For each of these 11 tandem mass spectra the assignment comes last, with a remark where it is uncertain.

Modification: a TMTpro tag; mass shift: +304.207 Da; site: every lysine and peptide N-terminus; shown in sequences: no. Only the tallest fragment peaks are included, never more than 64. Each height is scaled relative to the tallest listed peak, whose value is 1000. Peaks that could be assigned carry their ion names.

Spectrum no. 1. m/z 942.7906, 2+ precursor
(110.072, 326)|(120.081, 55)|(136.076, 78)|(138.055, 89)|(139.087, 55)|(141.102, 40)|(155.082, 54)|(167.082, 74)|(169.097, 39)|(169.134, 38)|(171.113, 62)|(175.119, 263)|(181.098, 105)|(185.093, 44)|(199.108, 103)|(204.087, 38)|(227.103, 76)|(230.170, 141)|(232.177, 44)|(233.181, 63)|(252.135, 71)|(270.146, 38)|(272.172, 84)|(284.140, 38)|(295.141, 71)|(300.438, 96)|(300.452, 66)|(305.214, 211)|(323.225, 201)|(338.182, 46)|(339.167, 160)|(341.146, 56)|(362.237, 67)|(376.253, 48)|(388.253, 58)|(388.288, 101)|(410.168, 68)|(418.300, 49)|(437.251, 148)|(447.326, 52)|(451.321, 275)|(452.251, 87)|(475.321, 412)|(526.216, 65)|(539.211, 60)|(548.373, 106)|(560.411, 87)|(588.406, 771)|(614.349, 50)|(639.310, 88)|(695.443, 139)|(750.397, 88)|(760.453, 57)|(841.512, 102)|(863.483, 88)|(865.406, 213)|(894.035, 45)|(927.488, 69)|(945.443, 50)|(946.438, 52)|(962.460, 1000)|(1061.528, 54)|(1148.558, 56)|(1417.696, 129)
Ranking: unidentified

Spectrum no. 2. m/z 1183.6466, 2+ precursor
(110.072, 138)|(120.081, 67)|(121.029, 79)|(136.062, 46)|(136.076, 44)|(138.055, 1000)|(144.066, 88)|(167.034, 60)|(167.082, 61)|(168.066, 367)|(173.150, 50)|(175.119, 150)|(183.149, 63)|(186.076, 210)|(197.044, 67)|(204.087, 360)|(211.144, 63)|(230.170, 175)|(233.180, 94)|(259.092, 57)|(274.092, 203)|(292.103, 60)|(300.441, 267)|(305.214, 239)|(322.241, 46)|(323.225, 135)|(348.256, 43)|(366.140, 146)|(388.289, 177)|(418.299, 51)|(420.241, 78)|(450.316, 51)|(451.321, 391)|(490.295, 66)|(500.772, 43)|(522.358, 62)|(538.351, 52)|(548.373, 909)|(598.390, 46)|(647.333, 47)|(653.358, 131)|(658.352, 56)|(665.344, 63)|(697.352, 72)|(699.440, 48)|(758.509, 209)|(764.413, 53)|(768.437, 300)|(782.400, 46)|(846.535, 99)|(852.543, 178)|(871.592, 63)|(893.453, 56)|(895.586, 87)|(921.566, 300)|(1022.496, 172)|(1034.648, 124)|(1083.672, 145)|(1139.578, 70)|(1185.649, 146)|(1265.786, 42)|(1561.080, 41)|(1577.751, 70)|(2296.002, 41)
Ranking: no reliable match

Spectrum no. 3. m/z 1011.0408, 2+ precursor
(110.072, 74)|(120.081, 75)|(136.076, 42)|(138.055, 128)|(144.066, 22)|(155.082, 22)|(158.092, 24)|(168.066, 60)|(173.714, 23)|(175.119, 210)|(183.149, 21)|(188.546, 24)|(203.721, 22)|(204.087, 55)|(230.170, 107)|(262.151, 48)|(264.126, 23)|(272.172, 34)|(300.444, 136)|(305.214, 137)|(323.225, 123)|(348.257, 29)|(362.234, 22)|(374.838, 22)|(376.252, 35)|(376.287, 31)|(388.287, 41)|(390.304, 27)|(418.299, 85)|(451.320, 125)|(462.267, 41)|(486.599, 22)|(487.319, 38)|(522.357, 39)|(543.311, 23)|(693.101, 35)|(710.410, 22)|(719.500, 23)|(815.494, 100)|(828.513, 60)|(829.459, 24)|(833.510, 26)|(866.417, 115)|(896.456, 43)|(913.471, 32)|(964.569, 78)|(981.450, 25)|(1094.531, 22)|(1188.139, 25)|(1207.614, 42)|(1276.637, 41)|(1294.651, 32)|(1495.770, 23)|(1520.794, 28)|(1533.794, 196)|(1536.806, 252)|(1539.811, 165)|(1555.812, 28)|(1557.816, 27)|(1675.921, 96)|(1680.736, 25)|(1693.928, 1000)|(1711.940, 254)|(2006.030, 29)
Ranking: not identified

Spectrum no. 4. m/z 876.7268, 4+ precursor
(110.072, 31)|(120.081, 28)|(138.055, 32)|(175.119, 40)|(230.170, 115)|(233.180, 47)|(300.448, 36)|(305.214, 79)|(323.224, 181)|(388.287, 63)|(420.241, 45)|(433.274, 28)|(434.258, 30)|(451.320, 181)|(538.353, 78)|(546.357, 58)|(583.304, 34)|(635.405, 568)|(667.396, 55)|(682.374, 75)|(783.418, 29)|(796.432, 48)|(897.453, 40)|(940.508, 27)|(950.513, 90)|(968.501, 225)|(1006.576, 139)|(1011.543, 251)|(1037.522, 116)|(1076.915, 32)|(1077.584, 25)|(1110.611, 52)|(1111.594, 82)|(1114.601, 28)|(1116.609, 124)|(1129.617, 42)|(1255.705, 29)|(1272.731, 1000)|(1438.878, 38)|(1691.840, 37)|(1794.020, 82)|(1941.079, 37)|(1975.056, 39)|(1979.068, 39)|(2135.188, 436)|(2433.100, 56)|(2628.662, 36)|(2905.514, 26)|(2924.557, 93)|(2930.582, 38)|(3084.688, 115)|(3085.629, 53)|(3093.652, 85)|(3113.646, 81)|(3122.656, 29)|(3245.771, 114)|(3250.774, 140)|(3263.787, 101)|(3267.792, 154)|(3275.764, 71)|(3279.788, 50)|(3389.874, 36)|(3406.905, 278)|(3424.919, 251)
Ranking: unassigned

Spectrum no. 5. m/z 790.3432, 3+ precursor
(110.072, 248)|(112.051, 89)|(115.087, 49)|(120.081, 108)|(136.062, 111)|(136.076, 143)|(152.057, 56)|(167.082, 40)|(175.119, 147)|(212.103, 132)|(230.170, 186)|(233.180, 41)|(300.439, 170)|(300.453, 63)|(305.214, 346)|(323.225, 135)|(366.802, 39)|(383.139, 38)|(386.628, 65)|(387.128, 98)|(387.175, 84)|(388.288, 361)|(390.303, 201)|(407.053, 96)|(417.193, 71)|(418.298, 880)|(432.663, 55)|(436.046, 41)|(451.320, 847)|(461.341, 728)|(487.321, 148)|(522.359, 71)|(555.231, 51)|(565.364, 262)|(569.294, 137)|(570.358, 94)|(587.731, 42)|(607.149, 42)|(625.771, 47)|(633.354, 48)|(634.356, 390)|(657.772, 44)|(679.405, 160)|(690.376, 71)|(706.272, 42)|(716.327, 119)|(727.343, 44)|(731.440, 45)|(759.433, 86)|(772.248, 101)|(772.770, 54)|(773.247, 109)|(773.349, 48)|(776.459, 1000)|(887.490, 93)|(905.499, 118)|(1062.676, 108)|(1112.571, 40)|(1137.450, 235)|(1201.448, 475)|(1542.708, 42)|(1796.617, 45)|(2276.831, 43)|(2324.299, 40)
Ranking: no reliable match

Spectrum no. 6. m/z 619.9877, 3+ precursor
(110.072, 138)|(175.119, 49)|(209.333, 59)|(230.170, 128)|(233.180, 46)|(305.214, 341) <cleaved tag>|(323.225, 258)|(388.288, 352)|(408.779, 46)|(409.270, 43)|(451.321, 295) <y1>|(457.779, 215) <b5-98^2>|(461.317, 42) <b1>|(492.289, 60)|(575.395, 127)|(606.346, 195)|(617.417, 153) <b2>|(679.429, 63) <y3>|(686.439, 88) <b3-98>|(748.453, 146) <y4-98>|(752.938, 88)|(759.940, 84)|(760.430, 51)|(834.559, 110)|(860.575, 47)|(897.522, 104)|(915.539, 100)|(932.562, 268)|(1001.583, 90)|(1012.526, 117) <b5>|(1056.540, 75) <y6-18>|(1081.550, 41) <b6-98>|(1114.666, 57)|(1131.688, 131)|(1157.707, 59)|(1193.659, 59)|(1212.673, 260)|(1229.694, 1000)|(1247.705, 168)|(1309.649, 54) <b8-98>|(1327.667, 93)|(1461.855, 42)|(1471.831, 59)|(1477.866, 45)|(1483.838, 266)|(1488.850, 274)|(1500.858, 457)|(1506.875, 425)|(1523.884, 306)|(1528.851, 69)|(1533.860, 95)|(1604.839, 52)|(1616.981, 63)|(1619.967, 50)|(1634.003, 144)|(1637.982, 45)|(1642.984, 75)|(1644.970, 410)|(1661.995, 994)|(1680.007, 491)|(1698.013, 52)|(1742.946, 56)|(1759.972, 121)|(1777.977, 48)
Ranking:
#1 RRS[Phospho]LDS[Phospho]IDK (prob. 40%)
#2 RRS[Phospho]LDS[Phospho]LDK (prob. 40%)
Mass alone cannot separate the I and L versions.

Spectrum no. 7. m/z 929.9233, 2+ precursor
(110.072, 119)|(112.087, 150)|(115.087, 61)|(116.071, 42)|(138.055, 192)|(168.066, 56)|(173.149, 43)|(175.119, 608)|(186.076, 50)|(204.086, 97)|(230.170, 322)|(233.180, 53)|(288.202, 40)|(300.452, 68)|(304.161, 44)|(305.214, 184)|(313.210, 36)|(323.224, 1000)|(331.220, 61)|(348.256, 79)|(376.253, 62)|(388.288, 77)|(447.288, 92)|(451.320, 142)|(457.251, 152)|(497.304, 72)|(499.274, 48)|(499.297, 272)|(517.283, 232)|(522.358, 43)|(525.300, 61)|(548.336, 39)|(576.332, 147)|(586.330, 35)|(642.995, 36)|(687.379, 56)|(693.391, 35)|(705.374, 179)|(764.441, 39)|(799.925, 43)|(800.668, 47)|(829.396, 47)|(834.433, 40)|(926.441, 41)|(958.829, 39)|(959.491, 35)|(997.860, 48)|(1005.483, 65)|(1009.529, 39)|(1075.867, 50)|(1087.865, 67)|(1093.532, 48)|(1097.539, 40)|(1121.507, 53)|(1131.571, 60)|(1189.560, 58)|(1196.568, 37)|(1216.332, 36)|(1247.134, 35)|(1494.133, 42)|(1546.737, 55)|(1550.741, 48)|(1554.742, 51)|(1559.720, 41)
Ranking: unidentified

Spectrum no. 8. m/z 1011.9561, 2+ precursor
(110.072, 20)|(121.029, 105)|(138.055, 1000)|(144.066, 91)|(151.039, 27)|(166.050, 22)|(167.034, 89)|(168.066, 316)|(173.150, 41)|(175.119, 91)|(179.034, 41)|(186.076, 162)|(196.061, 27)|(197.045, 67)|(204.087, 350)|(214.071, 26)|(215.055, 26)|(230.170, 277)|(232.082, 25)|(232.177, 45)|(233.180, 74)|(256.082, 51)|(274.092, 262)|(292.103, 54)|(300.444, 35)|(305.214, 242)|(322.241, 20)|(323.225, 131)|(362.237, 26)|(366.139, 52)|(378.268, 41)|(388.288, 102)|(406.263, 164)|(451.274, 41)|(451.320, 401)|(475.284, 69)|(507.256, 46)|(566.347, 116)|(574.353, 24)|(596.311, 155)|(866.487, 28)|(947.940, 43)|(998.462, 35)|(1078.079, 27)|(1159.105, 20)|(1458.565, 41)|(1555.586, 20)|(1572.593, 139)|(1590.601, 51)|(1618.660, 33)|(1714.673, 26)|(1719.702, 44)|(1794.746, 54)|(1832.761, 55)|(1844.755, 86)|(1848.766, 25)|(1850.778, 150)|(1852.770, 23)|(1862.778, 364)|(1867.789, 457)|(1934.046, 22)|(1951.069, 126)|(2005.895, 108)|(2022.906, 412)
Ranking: no confident match

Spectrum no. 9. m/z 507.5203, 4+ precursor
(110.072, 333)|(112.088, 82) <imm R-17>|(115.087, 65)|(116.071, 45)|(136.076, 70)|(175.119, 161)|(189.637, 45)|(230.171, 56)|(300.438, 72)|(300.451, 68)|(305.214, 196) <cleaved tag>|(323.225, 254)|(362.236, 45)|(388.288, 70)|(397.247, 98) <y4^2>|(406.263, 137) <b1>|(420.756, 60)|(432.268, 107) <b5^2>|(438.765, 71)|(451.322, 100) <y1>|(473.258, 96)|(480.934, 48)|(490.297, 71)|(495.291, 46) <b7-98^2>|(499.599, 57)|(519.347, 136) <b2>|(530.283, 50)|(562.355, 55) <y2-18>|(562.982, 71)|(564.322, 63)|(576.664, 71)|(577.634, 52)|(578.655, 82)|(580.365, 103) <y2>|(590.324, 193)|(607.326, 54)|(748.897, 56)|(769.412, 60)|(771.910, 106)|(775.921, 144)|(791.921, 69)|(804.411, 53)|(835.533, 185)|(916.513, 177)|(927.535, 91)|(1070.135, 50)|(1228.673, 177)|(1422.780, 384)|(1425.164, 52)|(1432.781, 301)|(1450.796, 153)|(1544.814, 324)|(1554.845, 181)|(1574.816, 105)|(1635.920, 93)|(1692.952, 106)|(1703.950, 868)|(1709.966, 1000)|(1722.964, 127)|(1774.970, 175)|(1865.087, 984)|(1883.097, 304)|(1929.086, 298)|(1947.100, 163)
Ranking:
#1 TLTSRGS[Phospho]M[Oxidation]GREK (prob. 75%)
#2 TLTS[Phospho]RGSM[Oxidation]GREK (prob. 10%)
Positional isomers that this scan does not fully resolve.

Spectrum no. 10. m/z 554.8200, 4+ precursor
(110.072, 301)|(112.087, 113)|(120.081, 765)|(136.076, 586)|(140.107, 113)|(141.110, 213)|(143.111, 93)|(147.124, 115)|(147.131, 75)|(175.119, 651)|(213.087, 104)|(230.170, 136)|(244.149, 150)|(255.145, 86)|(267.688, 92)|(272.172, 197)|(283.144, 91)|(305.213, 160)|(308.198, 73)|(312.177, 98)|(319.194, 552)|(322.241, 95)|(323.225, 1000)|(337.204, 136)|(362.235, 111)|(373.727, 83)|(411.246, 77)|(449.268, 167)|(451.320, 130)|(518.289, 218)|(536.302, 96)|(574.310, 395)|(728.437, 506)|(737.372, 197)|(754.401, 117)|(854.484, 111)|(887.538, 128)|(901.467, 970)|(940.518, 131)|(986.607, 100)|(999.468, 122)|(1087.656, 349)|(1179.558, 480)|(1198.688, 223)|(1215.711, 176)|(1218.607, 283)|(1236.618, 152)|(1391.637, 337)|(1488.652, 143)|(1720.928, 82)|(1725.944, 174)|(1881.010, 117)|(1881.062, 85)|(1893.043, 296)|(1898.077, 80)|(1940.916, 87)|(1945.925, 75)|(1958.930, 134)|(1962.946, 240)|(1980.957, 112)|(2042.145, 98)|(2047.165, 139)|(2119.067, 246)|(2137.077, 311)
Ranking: unidentified

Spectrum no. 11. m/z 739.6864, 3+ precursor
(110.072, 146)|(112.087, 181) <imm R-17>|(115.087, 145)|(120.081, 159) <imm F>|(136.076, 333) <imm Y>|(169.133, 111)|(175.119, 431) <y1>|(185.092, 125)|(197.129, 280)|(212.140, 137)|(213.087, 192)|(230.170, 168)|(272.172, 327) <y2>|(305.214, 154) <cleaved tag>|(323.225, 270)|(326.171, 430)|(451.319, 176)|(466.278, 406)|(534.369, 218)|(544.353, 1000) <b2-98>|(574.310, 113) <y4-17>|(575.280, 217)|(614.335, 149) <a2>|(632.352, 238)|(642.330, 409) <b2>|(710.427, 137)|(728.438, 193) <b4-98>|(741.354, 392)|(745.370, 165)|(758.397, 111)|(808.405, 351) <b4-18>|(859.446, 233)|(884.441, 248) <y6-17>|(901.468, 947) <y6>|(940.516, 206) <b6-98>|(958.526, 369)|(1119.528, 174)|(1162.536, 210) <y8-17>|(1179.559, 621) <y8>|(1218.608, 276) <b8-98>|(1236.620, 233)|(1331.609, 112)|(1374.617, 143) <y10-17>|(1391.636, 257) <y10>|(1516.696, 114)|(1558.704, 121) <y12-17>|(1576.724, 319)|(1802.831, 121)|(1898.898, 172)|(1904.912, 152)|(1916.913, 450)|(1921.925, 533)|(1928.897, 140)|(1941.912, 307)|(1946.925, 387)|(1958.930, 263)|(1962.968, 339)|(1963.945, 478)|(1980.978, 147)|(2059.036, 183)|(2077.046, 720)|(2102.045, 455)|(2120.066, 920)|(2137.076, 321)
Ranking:
#1 RT[Phospho]PSPDYDFYYRPR (prob. 80%)
#2 RTPS[Phospho]PDYDFYYRPR (prob. 5%)
Positional isomers that this scan does not fully resolve.

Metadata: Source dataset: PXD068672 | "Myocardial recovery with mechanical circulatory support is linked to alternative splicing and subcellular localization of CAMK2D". Sample: Homo sapiens. The enzyme used for digestion was trypsin. Which instrument? Q Exactive HF-X. Note that fragments of known charge are reported as if singly charged.